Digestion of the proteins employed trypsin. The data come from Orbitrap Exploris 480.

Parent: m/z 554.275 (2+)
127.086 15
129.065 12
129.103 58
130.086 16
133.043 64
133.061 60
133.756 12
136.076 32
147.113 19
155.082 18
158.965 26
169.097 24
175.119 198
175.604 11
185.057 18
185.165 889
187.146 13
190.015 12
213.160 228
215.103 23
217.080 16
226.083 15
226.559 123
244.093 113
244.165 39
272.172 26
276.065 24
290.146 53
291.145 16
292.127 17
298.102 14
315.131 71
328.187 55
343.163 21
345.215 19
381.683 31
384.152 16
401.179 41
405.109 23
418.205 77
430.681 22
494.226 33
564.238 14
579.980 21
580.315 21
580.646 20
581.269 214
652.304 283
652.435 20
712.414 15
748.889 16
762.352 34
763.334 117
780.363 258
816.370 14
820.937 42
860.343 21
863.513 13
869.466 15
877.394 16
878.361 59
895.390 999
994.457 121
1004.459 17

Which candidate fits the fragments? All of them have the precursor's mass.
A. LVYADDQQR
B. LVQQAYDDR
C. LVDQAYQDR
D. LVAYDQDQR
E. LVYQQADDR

C, i.e. LVDQAYQDR. Number of matched b and y ions: 4 for A, 5 for B, 10 for C, 5 for D and 5 for E.

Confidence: high
Ion assignments: 175.12 = y1+ | 290.15 = y2+ | 418.21 = y3+ | 581.27 = y4+ | 652.30 = y5+ | 780.36 = y6+ | 895.39 = y7+ | 994.46 = y8+ | 213.16 = b2+ | 328.19 = b3+ | 401.18 = y3-NH3+ | 564.24 = y4-NH3+ | 762.35 = y6-H2O+ | 763.33 = y6-NH3+ | 381.68 = y6-H2O++ | 878.36 = y7-NH3+ | 185.17 = a2+ | 215.10 = internal VD | 244.09 = internal DQ | 292.13 = internal YQ | 315.13 = internal DQA | 343.16 = internal VDQ | 136.08 = imm(Y)